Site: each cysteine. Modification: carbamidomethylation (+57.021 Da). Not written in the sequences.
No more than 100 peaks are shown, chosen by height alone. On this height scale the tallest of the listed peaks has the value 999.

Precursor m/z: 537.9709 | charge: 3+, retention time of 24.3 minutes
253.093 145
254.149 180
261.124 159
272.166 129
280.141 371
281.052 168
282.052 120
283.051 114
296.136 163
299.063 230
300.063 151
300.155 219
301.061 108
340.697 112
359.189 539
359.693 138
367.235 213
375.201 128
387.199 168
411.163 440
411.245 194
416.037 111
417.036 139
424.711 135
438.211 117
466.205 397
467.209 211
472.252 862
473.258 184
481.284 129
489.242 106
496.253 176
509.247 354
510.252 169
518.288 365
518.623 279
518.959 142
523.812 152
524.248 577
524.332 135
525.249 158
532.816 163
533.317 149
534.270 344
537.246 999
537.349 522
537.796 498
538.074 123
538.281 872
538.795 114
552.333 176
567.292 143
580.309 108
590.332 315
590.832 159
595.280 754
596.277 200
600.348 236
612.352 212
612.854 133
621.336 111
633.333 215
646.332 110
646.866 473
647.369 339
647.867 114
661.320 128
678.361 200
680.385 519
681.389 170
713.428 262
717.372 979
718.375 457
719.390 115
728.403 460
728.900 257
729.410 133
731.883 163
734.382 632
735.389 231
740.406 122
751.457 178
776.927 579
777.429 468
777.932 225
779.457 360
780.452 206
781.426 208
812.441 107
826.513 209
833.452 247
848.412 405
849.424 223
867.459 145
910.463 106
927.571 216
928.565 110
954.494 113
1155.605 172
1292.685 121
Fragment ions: y3 +PDR = 387.199, y4 +F = 534.270, y5 +V = 633.333, y6 +T = 734.382, y7 +V = 833.452, y14^2 = 728.403, b5 = 481.284, b6 +A = 552.333, b7 +Q = 680.385, b7^2 = 340.697, b8 +V = 779.457, b14^2 = 719.390, y6-NH3 = 717.372, y6-NH3^2 = 359.189, a6 = 524.332, a8 = 751.457, y6-NH3^2+i = 359.693, b7+i = 681.389, y6-NH3+i = 718.375, y14^2+i = 728.900, y6+i = 735.389
Top hit: RLGPGAQVVTVFPDR (confidence 0.99)
Modified residues: none
Intensity explained: 25%
Cleavages seen: 10 of 14
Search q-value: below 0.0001
Protein: Cysteine synthase (MXAN_0992, Q1DDM0)
Position in protein: 286-300
Protein's organism: Myxococcus xanthus
Precursor neutral mass: 1610.891 Da
Another precursor seems to contribute: SHADLAPYIDHTLLKPEAR, charge 4, m/z 537.53; its peaks: b3 = 296.136, y3 = 375.201, b4 = 411.163, y4 = 472.252, b5 = 524.248, y5 = 600.348, y6 = 713.428, y7 = 826.513

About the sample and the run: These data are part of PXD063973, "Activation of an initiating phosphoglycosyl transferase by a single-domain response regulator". This one is from Myxococcus xanthus DK 1622. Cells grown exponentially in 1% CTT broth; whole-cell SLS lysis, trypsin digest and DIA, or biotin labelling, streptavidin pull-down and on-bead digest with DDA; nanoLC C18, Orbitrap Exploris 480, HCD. Digestion protease: trypsin. Acquisition: HCD on Orbitrap Exploris 480.